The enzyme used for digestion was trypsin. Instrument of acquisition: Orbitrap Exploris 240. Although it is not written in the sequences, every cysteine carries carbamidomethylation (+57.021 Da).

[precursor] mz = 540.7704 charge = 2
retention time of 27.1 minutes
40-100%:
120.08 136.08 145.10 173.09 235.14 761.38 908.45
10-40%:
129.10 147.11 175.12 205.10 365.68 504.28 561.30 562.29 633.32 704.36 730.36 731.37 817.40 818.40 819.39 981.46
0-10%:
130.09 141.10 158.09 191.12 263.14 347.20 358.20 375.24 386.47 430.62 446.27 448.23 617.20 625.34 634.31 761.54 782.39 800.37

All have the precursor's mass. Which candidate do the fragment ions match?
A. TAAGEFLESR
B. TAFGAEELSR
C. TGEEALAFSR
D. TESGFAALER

Result: B, TAFGAEELSR. Match counts for b and y ions: 5 for A, 10 for B, 2 for C and 1 for D.

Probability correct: 0.99
Peaks accounted for:
- 120.08: imm F
- 145.10: a2+
- 158.09: y1-NH3+
- 173.09: b2+
- 175.12: y1+
- 205.10: int FG
- 358.20: y3-NH3+
- 375.24: y3+
- 448.23: b5+
- 504.28: y4+
- 633.32: y5+
- 704.36: y6+
- 761.38: y7+
- 819.39: b8+
- 908.45: y8+